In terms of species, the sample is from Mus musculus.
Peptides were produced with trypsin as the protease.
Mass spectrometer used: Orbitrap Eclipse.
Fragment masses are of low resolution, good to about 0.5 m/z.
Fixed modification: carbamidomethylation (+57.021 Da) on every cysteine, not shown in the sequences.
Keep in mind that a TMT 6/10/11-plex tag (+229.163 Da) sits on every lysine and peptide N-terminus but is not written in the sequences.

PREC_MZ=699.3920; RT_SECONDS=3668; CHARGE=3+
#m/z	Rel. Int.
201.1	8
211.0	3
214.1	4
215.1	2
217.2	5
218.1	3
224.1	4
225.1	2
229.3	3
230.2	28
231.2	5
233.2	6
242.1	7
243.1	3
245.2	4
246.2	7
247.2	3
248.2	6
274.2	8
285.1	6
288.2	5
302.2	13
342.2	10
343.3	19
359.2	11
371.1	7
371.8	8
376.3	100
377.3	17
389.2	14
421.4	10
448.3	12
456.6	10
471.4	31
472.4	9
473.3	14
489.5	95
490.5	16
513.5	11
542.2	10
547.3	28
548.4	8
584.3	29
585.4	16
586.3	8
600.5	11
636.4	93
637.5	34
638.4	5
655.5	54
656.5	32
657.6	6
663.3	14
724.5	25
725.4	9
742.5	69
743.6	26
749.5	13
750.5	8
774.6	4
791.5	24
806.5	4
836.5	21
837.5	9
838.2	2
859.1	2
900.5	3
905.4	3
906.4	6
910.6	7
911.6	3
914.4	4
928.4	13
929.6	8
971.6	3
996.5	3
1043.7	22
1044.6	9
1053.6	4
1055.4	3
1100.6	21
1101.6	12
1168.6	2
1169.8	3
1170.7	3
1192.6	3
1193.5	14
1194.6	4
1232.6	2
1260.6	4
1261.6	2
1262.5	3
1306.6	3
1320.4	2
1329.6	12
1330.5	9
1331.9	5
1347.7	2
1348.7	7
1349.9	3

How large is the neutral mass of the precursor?
Taking the proton mass 1.00728 off the m/z and then multiplying by 3 gives 2095.154 Da.

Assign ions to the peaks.
376.3 = y1 | 489.5 = y2 | 636.4 = y3 | 742.5 = b5 | 655.5 = b4 | 637.5 = y3 13C | 471.4 = b2 or y2-H2O | 584.3 = b3 | 743.6 = b5 13C | 724.5 = b5-H2O | 1043.7 = b7 | 836.5 = y5 | 1100.6 = b8 | 343.3 = b1 | 377.3 = y1 13C | 490.5 = y2 13C | 928.4 = b6 | 749.5 = y4 | 1101.6 = b8 13C | 513.5 = b7-H2O++ | 1044.6 = b7 13C | 725.4 = b5-H2O 13C | 837.5 = y5 13C | 929.6 = b6 13C | 750.5 = y4 13C | 910.6 = b6-H2O | 245.2 = y2++ | 1260.6 = b9 | 1053.6 = y7 | 996.5 = y6 | 1261.6 = b9 13C | 1168.6 = y8 | 1347.7 = b10

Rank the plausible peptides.
  LQLASWDGCSLFIK 0.99

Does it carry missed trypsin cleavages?
No.

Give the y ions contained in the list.
y1, y2, y3, y4, y5, y6, y7 and y8.

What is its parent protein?
Unconventional myosin-VIIb (Myo7b, Q99MZ6), residues 1829 to 1842.